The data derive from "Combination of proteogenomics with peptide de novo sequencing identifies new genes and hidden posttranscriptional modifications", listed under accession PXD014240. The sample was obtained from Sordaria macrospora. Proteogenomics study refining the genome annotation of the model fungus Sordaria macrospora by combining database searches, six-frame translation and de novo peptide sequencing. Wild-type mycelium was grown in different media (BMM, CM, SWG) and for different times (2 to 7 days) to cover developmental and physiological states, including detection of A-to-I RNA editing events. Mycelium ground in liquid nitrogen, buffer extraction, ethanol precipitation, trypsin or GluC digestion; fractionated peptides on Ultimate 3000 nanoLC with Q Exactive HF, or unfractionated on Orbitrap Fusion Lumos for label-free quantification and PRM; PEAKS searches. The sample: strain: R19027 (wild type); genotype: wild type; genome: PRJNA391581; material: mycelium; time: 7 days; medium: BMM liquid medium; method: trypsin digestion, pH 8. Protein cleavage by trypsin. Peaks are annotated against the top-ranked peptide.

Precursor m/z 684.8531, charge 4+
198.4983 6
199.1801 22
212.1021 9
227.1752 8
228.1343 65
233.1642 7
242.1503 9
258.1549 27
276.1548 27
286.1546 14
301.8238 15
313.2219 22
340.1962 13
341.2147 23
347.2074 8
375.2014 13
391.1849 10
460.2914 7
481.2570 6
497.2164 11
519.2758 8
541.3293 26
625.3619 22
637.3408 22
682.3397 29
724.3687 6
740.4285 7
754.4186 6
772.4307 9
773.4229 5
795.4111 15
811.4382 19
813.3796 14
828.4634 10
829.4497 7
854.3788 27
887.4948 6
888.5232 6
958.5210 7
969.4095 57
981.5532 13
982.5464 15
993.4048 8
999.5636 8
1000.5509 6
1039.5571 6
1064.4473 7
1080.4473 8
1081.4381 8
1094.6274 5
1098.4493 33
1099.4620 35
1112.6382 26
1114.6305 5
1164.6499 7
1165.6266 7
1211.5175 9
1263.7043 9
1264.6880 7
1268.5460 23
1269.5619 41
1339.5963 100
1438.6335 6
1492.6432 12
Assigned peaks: [(276.1548, "y(2)"), (391.1849, "y(3)"), (519.2758, "y(4)"), (682.3397, "y(5)"), (854.3788, "y(7)"), (969.4095, "y(8)"), (1098.4493, "y(9)"), (1268.5460, "y(11)"), (1339.5963, "y(12)"), (228.1343, "b(3)"), (341.2147, "b(4)"), (999.5636, "b(10)"), (1112.6382, "b(11)"), (1080.4473, "y(9)-H2O"), (1081.4381, "y(9)-NH3"), (981.5532, "b(10)-H2O"), (982.5464, "b(10)-NH3"), (1094.6274, "b(11)-H2O"), (754.4186, "b(15)-H2O(2+)"), (313.2219, "a(4)"), (199.1801, "int. LI-CO"), (212.1021, "int. PN"), (227.1752, "int. LI"), (242.1503, "int. AGI"), (286.1546, "int. WV"), (340.1962, "int. PNK"), (625.3619, "int. PNKATI"), (1099.4620, "y(9) 13C")]
Candidates, best first: {"GGLIFPNKATIWVAGIEDGDYKDEK": "99%"}
Monoisotopic mass: 2735.3806 Da
Precursor mass error: +1.0 ppm
Backbone bonds with an ion: 13 of 24
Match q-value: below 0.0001
Protein match: type I protein arginine methyltransferase (SMACR_05186, A0A8S8ZTW4)
Location: 123-147
Organism: Sordaria macrospora
Measured neutral mass: 2735.383 Da
Order taken from the database: G1-L3, F5-T10, W12-V13, G15-I16, G19-D20, E24-K25